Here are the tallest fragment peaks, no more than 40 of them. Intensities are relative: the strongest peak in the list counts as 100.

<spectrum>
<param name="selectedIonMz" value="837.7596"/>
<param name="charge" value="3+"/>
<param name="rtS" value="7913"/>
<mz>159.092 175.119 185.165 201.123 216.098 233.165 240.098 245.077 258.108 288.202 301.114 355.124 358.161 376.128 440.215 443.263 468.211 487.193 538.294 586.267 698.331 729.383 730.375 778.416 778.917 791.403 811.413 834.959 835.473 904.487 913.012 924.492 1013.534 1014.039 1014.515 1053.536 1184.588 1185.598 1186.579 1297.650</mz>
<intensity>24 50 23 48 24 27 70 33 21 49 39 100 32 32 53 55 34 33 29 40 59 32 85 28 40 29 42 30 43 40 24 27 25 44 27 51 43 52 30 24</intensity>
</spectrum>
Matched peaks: b2-H2O+ = 240.098; b2+ = 258.108; b3-H2O+ = 355.124; int. IDE = 358.161; y4+ = 443.263; b4-H2O+ = 468.211; y14++ = 778.416; y14++ M+1 = 778.917; y7+ = 791.403; y15++ = 834.959; y8+ = 904.487; y18++ = 1013.534; y18++ M+1 = 1014.039
Peptide candidates: {"EQDIDEILSLSNHIIFNSPAQK": "very likely, 90%"}
Modifications: none
Elemental formula: C110H175N29O38
Calculated mass: 2510.2653 Da
Precursor error: -3.3 ppm
Matched intensity: 34%
Residues whose order the peaks leave open: E1-Q2, D3-I4, D5-I7, S9-I14, F16-S18, P19-K22
Probably mixed in: NTC[Carbamidomethyl]LMELLYATGMR [z=2] - y1+ = 175.119; b2+ = 216.098; b3+ = 376.128; y6+ = 698.331; y7+ = 811.413; y8+ = 924.492; y9+ = 1053.536; y10+ = 1184.588

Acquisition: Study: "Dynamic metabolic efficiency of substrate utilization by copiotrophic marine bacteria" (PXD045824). Species listed for the study: Alteromonas macleodii and Ruegeria pomeroyi DSS-3. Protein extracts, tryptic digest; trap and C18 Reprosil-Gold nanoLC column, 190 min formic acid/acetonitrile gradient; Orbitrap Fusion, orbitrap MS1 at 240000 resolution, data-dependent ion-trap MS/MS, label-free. Sample details: strain: DSS-3; material: cells; medium: acetate. The enzyme used for digestion was trypsin. Source instrument: Orbitrap Fusion.